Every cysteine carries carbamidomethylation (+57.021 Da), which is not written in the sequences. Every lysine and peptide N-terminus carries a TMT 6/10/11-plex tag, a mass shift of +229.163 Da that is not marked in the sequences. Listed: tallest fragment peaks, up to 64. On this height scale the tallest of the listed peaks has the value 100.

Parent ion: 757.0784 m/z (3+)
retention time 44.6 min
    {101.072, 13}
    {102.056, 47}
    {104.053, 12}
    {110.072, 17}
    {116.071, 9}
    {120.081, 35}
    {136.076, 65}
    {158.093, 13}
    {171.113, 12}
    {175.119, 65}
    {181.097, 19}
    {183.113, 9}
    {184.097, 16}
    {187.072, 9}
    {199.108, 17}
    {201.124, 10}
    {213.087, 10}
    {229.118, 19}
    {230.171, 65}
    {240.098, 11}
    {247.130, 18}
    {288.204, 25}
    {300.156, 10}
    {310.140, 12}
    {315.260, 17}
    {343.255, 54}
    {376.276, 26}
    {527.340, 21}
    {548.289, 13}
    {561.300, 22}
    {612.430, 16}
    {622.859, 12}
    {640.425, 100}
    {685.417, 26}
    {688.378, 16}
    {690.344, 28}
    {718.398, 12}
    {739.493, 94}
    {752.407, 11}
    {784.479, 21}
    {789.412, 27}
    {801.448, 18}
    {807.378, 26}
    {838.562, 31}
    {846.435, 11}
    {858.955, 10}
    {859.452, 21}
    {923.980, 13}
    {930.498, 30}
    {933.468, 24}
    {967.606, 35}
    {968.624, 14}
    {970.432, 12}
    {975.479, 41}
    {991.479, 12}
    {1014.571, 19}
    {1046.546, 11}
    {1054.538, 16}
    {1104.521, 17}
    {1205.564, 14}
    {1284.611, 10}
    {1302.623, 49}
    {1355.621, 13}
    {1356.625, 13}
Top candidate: LPSIVVEPTEGEVESGELR
Estimated confidence: 99%
Molecular formula: C96[13C]4H166N23[15N]O35; Calculated monoisotopic mass: 2268.2052 Da; Precursor error: +3.6 ppm; Cleavages seen: 14 of 18; Measured neutral mass: 2268.213 Da
Interpreted peaks: [(102.056, "immonium E"), (158.093, "y1-NH3"), (171.113, "internal-PT-CO"), (175.119, "y1"), (181.097, "internal-PT-H2O"), (183.113, "internal-SI-H2O"), (187.072, "internal-EG"), (199.108, "internal-PT"), (201.124, "internal-SI"), (229.118, "internal-VE"), (230.171, "whole tag"), (288.204, "y2"), (300.156, "internal-GEL"), (315.260, "a1"), (343.255, "b1"), (527.340, "b3"), (561.300, "y5"), (612.430, "a4"), (640.425, "b4"), (690.344, "y6"), (739.493, "b5"), (789.412, "y7"), (838.562, "b6"), (967.606, "b7"), (975.479, "y9"), (1104.521, "y10"), (1205.564, "y11"), (1284.611, "y12-H2O"), (1302.623, "y12")]

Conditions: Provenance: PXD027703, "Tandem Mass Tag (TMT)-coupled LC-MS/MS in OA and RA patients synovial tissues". The origin of the sample is Homo sapiens. Sample details: run type: fraction series; material: synovial tissue; mixed groups: rheumatoid arthritis pools and osteoarthritis pools; extract: high pH reversed-phase peptide fraction. The peptides come from proteins digested with trypsin. Fragment spectra were generated by HCD and measured on Q Exactive.